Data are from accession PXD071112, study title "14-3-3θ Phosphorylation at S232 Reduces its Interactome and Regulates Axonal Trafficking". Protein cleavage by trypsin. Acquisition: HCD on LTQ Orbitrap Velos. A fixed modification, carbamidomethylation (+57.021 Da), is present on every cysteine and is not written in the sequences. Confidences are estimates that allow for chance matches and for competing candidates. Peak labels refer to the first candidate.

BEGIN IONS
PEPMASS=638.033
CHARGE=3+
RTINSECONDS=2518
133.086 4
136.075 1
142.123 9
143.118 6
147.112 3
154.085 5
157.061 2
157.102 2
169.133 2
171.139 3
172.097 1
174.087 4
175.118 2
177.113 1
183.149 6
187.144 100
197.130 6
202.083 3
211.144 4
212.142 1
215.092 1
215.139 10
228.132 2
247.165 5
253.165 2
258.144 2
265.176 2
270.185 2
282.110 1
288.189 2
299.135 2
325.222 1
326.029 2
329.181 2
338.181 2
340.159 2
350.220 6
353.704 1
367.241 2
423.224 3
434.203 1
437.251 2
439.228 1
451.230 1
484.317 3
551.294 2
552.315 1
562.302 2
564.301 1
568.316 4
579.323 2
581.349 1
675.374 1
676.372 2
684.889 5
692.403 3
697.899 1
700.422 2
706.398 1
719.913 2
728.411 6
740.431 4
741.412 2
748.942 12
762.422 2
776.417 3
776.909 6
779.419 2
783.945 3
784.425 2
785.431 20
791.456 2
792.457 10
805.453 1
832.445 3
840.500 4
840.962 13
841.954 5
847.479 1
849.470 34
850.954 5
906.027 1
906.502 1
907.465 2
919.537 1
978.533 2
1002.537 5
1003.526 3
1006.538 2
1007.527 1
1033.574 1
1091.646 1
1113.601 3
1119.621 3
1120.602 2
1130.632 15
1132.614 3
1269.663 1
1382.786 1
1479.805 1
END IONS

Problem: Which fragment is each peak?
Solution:
ion	m/z
y1	147.112
int NS-CO	174.087
int PL-CO	183.149
a2	187.144
b2-H2O	197.130
int NS	202.083
int PL	211.144
b2	215.139
y2-H2O	258.144
int NSP	299.135
b3	329.181
int PNQ	340.159
y3	423.224
int PNQV	439.228
int PNQVI	552.315
y4-NH3	562.302
y4	579.323
y5-NH3	675.374
y5	692.403
y11^2	700.422
int PLRPNQ	706.398
y12-NH3^2	740.431
y12^2	748.942
y13-NH3^2	783.945
y13^2	792.457
y14-NH3^2	840.962
y14^2	849.470
y15^2	906.027
y7	919.537
y8	1033.574
y9-NH3	1113.601
y9	1130.632
y11-NH3	1382.786

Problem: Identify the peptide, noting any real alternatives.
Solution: {"TINSPLRPNQVIRFEK": "99%"}